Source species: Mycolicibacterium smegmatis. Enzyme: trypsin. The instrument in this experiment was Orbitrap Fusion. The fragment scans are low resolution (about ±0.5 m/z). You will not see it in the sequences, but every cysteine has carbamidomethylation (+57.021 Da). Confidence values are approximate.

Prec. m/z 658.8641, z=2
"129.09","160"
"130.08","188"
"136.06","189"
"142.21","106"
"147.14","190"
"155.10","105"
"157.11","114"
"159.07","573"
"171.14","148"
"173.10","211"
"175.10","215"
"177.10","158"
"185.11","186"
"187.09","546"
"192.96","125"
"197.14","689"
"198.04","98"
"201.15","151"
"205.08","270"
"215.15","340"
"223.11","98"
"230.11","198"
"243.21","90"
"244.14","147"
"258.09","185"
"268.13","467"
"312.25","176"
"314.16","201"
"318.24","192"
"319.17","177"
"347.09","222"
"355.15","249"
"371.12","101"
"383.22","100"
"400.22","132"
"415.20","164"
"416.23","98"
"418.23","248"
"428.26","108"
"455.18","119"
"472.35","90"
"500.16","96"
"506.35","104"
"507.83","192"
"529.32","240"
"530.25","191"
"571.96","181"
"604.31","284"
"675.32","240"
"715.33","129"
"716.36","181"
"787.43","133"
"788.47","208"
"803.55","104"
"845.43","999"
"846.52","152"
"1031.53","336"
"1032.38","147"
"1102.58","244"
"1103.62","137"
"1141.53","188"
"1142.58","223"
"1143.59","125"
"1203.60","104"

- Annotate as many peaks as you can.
  147.14 y1 | 347.09 y3 | 418.23 y4 | 604.31 y6 | 675.32 y7 | 788.47 y8 | 845.43 y9 | 1031.53 y10 | 1102.58 y11 | 1203.60 y12 | 215.15 b2 | 472.35 b4 | 129.09 y1-H2O | 130.08 y1-NH3 | 400.22 y4-H2O | 197.14 b2-H2O | 268.13 b3-H2O | 187.09 a2 | 258.09 a3 | 1142.58 a12 | 529.32 b5 or y5-H2O | 159.07 W immonium | 846.52 y9 M+1 | 1032.38 y10 M+1 | 1103.62 y11 M+1

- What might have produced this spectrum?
  ITAWGLAGEASLK (very high, 99%)

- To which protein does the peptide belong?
  Acyl-acyl-carrier protein desaturase DesA2 (desA2, I7GF12), residues 258 to 270.

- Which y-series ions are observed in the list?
  y1, y3, y4, y6, y7, y8, y9, y10, y11 and y12.

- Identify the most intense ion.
  m/z 845.43 is y9: the last 9 residues (GLAGEASLK), charge 1+.